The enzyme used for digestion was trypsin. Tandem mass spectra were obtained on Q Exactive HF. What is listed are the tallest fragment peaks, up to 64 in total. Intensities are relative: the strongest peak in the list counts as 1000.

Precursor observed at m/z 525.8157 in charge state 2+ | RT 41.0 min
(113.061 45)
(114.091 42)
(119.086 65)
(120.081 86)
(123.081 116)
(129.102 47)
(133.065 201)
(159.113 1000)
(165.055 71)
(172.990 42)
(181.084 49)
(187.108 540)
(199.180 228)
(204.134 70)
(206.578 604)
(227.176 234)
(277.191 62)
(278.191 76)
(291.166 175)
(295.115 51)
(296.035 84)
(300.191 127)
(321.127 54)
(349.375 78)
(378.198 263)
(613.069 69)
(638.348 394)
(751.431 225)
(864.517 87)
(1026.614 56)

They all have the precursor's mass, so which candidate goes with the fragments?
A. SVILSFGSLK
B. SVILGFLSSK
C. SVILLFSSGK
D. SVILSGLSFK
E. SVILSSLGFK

C, namely SVILLFSSGK.

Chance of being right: 99%
Fragment annotation: 120.081 immonium F; 129.102 y1-H2O; 159.113 a2; 187.108 b2; 199.180 IL-CO internal; 204.134 y2; 227.176 IL internal; 291.166 y3; 300.191 b3; 378.198 y4; 638.348 y6; 751.431 y7; 864.517 y8